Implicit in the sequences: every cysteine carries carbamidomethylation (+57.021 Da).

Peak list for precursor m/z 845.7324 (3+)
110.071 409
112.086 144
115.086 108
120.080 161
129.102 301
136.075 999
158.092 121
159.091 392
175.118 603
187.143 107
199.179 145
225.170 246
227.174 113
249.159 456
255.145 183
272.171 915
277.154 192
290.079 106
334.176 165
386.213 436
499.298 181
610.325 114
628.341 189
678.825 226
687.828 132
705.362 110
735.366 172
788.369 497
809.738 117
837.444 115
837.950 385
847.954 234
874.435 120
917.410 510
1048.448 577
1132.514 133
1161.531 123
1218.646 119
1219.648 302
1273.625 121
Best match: YLGYIKDYEGATLMECELNPR [very high]
Modifications: only the fixed ones | Chemical formula: C112H171N27O36S2 | Mass error: -2.7 ppm | Explained intensity: 67% | Species: Homo sapiens | Observed mass: 2534.175 Da | Residues whose order the peaks leave open: Y1-L2, Y4-I5, K6-T12
Annotation:
* 112.086 = imm R-NH3
* 136.075 = imm Y
* 158.092 = y1-NH3
* 175.118 = y1
* 249.159 = a2
* 255.145 = y2-NH3
* 272.171 = y2
* 277.154 = b2
* 290.079 = internal EC
* 334.176 = b3
* 386.213 = y3
* 499.298 = y4
* 610.325 = b5
* 628.341 = y5
* 678.825 = b12-H2O²⁺
* 687.828 = b12²⁺
* 735.366 = b13-H2O²⁺
* 788.369 = y6
* 917.410 = y7
* 1048.448 = y8
* 1132.514 = b19²⁺
* 1161.531 = y9

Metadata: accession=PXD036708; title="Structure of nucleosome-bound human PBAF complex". Species: Homo sapiens. Recorded for this sample: strain: Expi293F; material: purified recombinant PBAF complex bound to acetylated nucleosome; treatment: DSS cross-linking with ADP-BeF3. The protease used was trypsin. Acquisition: HCD on Q Exactive.